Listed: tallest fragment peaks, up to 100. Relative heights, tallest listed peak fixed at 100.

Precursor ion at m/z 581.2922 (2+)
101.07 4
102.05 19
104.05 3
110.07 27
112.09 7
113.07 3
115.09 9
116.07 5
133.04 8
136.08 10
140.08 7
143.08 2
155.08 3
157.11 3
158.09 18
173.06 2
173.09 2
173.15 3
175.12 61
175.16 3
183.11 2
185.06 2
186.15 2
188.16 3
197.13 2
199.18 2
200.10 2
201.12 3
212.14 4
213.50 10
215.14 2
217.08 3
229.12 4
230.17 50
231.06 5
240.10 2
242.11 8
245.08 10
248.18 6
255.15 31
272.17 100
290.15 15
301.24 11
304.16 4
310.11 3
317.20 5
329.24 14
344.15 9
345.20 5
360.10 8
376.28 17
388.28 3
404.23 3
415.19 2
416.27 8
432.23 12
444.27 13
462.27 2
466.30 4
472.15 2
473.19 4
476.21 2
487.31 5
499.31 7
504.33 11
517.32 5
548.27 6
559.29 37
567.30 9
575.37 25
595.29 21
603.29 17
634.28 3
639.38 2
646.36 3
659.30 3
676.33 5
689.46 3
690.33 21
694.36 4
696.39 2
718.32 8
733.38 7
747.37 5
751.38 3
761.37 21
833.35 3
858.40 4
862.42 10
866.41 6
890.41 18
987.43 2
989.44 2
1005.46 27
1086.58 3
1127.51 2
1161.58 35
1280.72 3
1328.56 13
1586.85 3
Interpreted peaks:
102.05  imm(E)
104.05  imm(M)
112.09  imm(R-NH3)
157.11  y1-H2O
158.09  y1-NH3
175.12  y1
230.17  intact tag
255.15  y2-NH3
272.17  y2
301.24  a1
329.24  b1
416.27  a2
444.27  b2
559.29  b3
603.29  y5
690.33  b4
718.32  y6
733.38  a5
761.37  b5
833.35  y7
862.42  a6
890.41  b6
1161.58  prec
Call: (+229.16)-VDDMAEPR - almost certain
Modified residues: a TMT 6/10/11-plex tag on the N-terminus
Elemental formula: C45[13C]4H81N12[15N]O17S
Calculated mass: 1160.5699 Da
Bonds covered: 7 of 7
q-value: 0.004
Protein: Cell cycle and apoptosis regulator protein 2 (CCAR2, Q8N163)
Taxon: Homo sapiens
Specificity: one end was not made by the enzyme
Order not fixed by the main ion series: none

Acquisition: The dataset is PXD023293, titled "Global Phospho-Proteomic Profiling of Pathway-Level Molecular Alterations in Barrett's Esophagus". Biological source: Homo sapiens. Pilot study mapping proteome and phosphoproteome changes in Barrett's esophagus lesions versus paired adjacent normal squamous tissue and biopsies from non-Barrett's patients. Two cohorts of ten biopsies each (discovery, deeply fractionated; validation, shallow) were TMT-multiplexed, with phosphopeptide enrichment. The sample: material: esophageal biopsy; multiplexed: Barrett's esophagus, paired adjacent normal and non-Barrett's control biopsies. Digestion protease: trypsin. The mass spectrometer was Q Exactive HF-X. The software merged each recognised isotope cluster into one peak at charge 1.